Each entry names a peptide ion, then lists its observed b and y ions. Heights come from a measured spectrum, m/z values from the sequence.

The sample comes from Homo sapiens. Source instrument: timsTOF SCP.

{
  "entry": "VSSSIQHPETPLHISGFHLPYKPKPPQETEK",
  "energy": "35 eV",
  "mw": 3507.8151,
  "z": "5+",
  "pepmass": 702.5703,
  "data": [[276.155, 89, "y_2"], [377.203, 23, "y_3"], [414.709, 100, "y_7++"], [478.756, 96, "y_8++"], [506.246, 61, "y_4"], [527.282, 65, "y_9++"], [672.862, 7, "y_11++"], [721.388, 60, "y_12++"], [731.357, 38, "y_6"], [739.373, 50, "b_7"], [777.930, 74, "y_13++"], [828.410, 61, "y_7"], [992.020, 44, "y_17++"], [1048.562, 50, "y_18++"], [1053.557, 44, "y_9"]]
}

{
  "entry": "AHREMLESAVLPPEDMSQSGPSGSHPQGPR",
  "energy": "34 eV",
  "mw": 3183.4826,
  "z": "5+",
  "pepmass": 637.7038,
  "data": [[272.172, 33, "y_2"], [277.656, 70, "y_5++"], [346.185, 73, "y_6++"], [369.689, 53, "b_6++"], [434.211, 100, "b_7++"], [457.252, 40, "y_4"], [477.727, 100, "b_8++"], [510.254, 82, "y_10++"], [513.245, 72, "b_9++"], [538.765, 86, "y_11++"], [554.305, 55, "y_5"], [562.779, 67, "b_10++"], [582.281, 68, "y_12++"], [619.322, 31, "b_11++"], [691.363, 32, "y_6"], [738.372, 57, "b_6"], [778.395, 78, "y_7"], [812.860, 19, "y_16++"], [835.417, 38, "y_8"], [838.409, 64, "b_15++"], [867.414, 67, "b_7"], [922.449, 74, "y_9"], [954.446, 25, "b_8"], [1019.502, 51, "y_10"], [1025.483, 48, "b_9"], [1124.552, 39, "b_10"]]
}

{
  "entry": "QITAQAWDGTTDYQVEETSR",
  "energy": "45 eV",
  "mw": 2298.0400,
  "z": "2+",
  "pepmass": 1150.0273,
  "data": [[363.199, 97, "y_3"], [414.235, 48, "b_4"], [492.241, 40, "y_4"], [542.293, 34, "b_5"], [613.330, 74, "b_6"], [621.284, 75, "y_5"], [720.352, 52, "y_6"], [914.437, 100, "b_8"], [1011.474, 62, "y_8"], [1072.506, 35, "b_10"], [1126.501, 55, "y_9"]]
}

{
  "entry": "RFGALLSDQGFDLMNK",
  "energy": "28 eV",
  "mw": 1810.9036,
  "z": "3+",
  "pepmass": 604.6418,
  "data": [[392.196, 37, "y_3"], [545.319, 64, "b_5"], [620.307, 29, "y_5"], [654.323, 100, "b_12++"], [658.404, 14, "b_6"], [726.364, 72, "y_13++"], [745.436, 46, "b_7"], [767.376, 15, "y_6"], [824.397, 61, "y_7"], [860.462, 26, "b_8"]]
}

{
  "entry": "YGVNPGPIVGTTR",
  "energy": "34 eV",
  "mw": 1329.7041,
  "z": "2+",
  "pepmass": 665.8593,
  "data": [[221.092, 22, "b_2"], [320.160, 29, "b_3"], [377.214, 16, "y_3"], [434.203, 100, "b_4"], [434.236, 42, "y_4"], [531.256, 18, "b_5"], [533.304, 36, "y_5"], [588.278, 21, "b_6"], [646.388, 9, "y_6"], [685.330, 13, "b_7"], [743.441, 24, "y_7"], [798.414, 11, "b_8"], [800.462, 25, "y_8"], [897.483, 25, "b_9"], [897.515, 42, "y_9"], [1011.558, 19, "y_10"], [1055.552, 6, "b_11"], [1110.627, 2, "y_11"], [1167.648, 14, "y_12"]]
}

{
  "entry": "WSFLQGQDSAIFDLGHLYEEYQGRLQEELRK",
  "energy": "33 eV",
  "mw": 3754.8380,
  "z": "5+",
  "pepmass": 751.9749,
  "data": [[208.653, 7, "y_3++"], [274.119, 49, "b_2"], [416.298, 7, "y_3"], [421.187, 89, "b_3"], [534.271, 50, "b_4"], [564.828, 8, "y_9++"], [628.857, 100, "y_10++"], [662.330, 89, "b_5"], [710.389, 56, "y_11++"], [719.351, 44, "b_6"], [839.431, 36, "y_13++"], [962.437, 41, "b_8"], [977.505, 42, "y_15++"]]
}

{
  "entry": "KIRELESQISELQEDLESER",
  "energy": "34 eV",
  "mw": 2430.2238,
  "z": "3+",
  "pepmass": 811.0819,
  "data": [[592.835, 65, "b_10++"], [633.320, 25, "y_5"], [657.357, 68, "b_11++"], [713.899, 57, "b_12++"], [748.347, 42, "y_6"], [769.457, 35, "b_6"], [777.928, 100, "b_13++"], [842.449, 84, "b_14++"], [877.390, 47, "y_7"], [984.547, 43, "b_8"], [1005.448, 48, "y_8"], [1021.026, 52, "b_17++"], [1334.607, 25, "y_11"]]
}

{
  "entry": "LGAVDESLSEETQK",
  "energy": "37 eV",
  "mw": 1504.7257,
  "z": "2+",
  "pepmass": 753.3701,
  "data": [[242.150, 95, "b_3"], [275.171, 42, "y_2"], [341.218, 35, "b_4"], [376.219, 75, "y_3"], [456.245, 39, "b_5"], [505.262, 49, "y_4"], [585.288, 40, "b_6"], [634.304, 27, "y_5"], [672.320, 64, "b_7"], [721.336, 89, "y_6"], [785.404, 64, "b_8"], [834.420, 20, "y_7"], [921.452, 100, "y_8"], [1050.495, 55, "y_9"], [1130.521, 66, "b_11"], [1165.522, 44, "y_10"], [1264.590, 25, "y_11"], [1359.627, 18, "b_13"]]
}